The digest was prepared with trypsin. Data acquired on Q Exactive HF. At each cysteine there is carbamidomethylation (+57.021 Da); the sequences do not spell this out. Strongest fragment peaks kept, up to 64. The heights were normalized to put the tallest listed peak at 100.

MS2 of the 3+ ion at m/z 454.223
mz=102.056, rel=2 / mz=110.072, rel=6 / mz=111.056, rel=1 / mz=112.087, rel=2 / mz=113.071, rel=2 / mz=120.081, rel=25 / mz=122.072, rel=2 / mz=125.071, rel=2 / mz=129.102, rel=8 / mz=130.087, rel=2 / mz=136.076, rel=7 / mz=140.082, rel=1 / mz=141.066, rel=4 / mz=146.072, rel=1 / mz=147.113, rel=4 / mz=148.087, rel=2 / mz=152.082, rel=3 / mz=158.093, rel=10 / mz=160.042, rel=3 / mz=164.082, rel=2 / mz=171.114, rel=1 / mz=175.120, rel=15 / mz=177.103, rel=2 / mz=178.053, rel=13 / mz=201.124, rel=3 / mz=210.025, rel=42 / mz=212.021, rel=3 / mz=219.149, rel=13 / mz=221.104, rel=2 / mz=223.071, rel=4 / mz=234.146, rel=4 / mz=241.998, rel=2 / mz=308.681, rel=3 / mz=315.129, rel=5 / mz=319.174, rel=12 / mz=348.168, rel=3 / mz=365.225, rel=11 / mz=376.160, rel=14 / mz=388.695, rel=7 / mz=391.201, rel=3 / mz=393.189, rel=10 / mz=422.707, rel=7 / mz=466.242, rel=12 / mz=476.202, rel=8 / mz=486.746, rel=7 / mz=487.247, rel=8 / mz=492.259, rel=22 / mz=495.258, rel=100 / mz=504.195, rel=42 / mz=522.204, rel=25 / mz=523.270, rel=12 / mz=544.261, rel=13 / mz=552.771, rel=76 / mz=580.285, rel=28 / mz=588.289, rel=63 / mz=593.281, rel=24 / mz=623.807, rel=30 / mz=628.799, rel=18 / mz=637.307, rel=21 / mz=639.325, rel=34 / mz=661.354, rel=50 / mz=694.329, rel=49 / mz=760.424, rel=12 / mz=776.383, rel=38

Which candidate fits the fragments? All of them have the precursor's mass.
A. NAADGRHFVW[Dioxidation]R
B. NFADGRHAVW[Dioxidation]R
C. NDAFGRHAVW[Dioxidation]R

Candidate A, NAADGRHFVW[Dioxidation]R. Matched ions (b and y): 10 for A, 4 for B and 4 for C.

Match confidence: strong
Assignments: 110.072 = imm. H, 112.087 = imm. R-NH3, 120.081 = imm. F, 158.093 = a2, 175.120 = y1, 315.129 = int(AADG), 376.160 = y2-NH3, 388.695 = y5++, 393.189 = y2, 486.746 = y7-NH3++, 487.247 = y7-NH3++ isotope, 492.259 = y3, 495.258 = y7++, 544.261 = y8-NH3++, 552.771 = y8++, 588.289 = y9++, 623.807 = y10++, 639.325 = y4, 776.383 = y5